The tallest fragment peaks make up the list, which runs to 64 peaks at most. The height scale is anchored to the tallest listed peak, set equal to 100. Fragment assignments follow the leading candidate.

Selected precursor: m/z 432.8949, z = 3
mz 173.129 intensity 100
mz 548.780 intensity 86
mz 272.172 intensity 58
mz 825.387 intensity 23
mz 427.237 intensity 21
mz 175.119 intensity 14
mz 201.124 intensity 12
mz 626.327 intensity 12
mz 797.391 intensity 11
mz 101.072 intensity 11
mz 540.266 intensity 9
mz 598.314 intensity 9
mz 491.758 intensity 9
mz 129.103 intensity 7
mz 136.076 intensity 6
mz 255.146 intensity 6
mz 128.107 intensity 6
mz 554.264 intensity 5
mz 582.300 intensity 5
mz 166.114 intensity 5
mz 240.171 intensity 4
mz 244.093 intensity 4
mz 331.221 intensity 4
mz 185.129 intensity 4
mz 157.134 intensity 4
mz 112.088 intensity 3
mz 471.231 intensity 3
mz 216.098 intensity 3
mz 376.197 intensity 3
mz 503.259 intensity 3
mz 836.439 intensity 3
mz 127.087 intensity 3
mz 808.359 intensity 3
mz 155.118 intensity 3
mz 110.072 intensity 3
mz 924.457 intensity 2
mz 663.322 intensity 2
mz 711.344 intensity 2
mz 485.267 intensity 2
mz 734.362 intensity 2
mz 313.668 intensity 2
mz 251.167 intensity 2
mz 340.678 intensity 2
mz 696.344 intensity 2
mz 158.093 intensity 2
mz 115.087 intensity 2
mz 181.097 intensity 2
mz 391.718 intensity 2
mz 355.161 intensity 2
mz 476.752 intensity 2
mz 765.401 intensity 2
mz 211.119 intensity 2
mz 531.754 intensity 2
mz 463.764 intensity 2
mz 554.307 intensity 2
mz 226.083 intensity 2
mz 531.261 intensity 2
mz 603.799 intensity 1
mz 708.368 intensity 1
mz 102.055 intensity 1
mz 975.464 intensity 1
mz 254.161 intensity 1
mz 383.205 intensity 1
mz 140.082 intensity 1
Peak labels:
mz,ion
175.119,y1
272.172,y2
626.327,y5
313.668,y5++
391.718,y6++
427.237,y7++
491.758,y8++
548.780,y9++
598.314,y10++
201.124,b2
158.093,y1-NH3
254.161,y2-H2O
255.146,y2-NH3
383.205,y3-H2O
765.401,y6-NH3
836.439,y7-NH3
540.266,y9-NH3++
173.129,a2
216.098,int. NE-CO
226.083,int. NE-H2O
244.093,int. NE
355.161,int. PQE
471.231,int. NEAR
101.072,immonium Q
102.055,immonium E
112.088,immonium R-NH3
Assignment: TVNEARPQEPR
Confidence: firm
Competing matches: none
Mods: none
Calculated monoisotopic mass: 1295.6582 Da
Error: +3.6 ppm
Backbone bonds with an ion: 8 of 10
Neutral mass: 1295.663 Da

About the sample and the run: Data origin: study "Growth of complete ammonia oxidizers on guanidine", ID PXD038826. This sample is of Candidatus Nitrospira inopinata origin. Cleavage enzyme: trypsin. Mass spectrometer Q Exactive HF, fragmentation HCD.